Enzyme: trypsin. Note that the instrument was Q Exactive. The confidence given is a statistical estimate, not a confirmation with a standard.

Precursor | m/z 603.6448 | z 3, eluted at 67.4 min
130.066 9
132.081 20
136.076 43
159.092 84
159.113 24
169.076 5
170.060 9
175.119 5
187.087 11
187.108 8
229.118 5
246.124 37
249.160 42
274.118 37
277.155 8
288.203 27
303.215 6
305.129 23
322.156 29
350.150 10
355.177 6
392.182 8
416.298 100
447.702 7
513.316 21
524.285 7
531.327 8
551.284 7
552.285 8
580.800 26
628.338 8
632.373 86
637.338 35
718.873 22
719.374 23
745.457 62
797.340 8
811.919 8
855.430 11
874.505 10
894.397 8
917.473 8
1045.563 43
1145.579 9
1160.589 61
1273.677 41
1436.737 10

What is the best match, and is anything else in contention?
VSWYLDGNEITDLRK
Reliability: 99%

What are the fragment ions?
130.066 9 unknown
132.081 20 unknown
136.076 43 Imm-Y
159.092 84 Imm-W
159.113 24 a2
169.076 5 unknown
170.060 9 unknown
175.119 5 unknown
187.087 11 unknown
187.108 8 b2
229.118 5 internal LD
246.124 37 internal SW-CO
249.160 42 internal YL-CO
274.118 37 internal SW
277.155 8 internal YL
288.203 27 unknown
303.215 6 y2
305.129 23 unknown
322.156 29 internal WY-CO
350.150 10 internal WY
355.177 6 b3-H2O
392.182 8 internal YLD
416.298 100 y3
447.702 7 unknown
513.316 21 y4-H2O
524.285 7 unknown
531.327 8 y4
551.284 7 unknown
552.285 8 unknown
580.800 26 y10++
628.338 8 y11-H2O++
632.373 86 y5
637.338 35 y11++
718.873 22 y12++
719.374 23 y12++ isotope
745.457 62 y6
797.340 8 unknown
811.919 8 y13++
855.430 11 y14++
874.505 10 y7
894.397 8 unknown
917.473 8 unknown
1045.563 43 y9
1145.579 9 unknown
1160.589 61 y10
1273.677 41 y11
1436.737 10 y12

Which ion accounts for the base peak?
At m/z 416.298 the ion is y3, which denotes the last 3 residues (LRK), charge 1+.

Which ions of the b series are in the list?
b2.

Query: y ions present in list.
y2, y3, y4, y5, y6, y7, y9, y10, y11, y12, y13 and y14.